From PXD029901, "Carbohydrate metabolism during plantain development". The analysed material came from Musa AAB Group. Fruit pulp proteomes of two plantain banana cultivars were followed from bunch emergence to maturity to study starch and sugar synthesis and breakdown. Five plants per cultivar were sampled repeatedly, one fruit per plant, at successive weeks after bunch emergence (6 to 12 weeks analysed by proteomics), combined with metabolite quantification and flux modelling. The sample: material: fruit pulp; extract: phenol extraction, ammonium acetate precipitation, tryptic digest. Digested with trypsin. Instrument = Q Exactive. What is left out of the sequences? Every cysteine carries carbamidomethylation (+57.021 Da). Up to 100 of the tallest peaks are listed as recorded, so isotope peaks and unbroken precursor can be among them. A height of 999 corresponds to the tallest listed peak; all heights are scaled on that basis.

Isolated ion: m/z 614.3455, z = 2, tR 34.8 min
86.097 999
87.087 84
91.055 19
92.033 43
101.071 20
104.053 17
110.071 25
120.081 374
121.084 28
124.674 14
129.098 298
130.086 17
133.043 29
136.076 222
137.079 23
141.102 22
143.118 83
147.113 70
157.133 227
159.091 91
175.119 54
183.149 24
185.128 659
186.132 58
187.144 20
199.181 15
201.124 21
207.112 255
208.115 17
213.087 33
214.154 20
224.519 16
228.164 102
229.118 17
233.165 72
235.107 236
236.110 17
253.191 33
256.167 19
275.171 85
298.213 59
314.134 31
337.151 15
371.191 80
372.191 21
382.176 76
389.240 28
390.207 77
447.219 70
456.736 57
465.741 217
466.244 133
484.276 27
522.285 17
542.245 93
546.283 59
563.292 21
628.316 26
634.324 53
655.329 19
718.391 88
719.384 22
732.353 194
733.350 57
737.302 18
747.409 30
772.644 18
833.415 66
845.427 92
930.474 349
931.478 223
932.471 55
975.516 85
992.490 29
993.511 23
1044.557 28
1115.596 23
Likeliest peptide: IALPDTIDLEK
Match confidence: 0.99
Modified residues: none; Molecular formula: C55H94N12O19; Calculated mass: 1226.6758 Da; Precursor error: +0.5 ppm; Explained intensity: 49%; Bond coverage: 6 of 10; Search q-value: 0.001; Order not shown by the fragments: I1-A2, T6-D8, L9-E10
Marked peaks: 86.097 imm(L/I) | 130.086 y1-NH3 | 147.113 y1 | 157.133 a2 | 185.128 b2 | 186.132 b2 M+1 | 201.124 internal-ID-CO | 213.087 internal-PD | 229.118 internal-ID | 298.213 b3 | 314.134 internal-PDT | 389.240 y3 | 456.736 y8-H2O²⁺ | 465.741 y8²⁺ | 466.244 y8²⁺ M+1 | 522.285 y9²⁺ | 542.245 internal-PDTID | 655.329 internal-PDTIDL | 718.391 y6 | 833.415 y7 | 930.474 y8 | 931.478 y8 M+1